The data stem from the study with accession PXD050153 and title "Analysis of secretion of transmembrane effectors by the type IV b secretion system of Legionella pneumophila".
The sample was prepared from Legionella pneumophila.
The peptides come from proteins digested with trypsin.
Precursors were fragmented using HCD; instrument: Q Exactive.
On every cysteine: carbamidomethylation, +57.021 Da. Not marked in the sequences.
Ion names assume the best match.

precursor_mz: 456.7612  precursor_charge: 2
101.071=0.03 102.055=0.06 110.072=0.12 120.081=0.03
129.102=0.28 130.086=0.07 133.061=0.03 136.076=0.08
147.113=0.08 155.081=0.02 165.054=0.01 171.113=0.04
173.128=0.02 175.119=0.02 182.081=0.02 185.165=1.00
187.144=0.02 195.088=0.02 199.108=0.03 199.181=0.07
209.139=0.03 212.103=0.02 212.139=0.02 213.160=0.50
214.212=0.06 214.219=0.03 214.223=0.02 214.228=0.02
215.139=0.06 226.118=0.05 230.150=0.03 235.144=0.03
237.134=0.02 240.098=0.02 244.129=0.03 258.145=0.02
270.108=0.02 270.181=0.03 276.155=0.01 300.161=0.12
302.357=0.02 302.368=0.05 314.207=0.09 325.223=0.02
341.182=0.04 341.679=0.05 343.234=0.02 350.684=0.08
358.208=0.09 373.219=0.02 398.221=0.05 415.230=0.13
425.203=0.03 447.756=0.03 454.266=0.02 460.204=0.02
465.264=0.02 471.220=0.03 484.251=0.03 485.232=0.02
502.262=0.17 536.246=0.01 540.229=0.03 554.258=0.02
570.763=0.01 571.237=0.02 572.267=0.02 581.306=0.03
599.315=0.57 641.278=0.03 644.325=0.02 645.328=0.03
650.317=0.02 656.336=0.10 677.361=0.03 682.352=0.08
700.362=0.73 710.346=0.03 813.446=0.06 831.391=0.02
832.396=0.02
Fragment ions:
147.113: y1
358.208: y3
415.230: y4
502.262: y5
599.315: y6
300.161: y6(2+)
700.362: y7
350.684: y7(2+)
813.446: y8
213.160: b2
314.207: b3
129.102: y1-H2O
130.086: y1-NH3
244.129: y2-NH3
341.182: y3-NH3
484.251: y5-H2O
485.232: y5-NH3
581.306: y6-H2O
682.352: y7-H2O
341.679: y7-H2O(2+)
398.221: y8-H2O(2+)
185.165: a2
447.756: p-H2O(2+)
155.081: internal-GP
171.113: internal-TP-CO
187.144: internal-IT-CO
199.108: internal-TP
212.103: internal-PN
215.139: internal-IT
First choice: VITPSGPNK - 99%
Molecular formula: C40H69N11O13
Bonds covered: 7 of 8
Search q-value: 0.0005
Observed mass: 911.508 Da
Specificity: one end was not made by the enzyme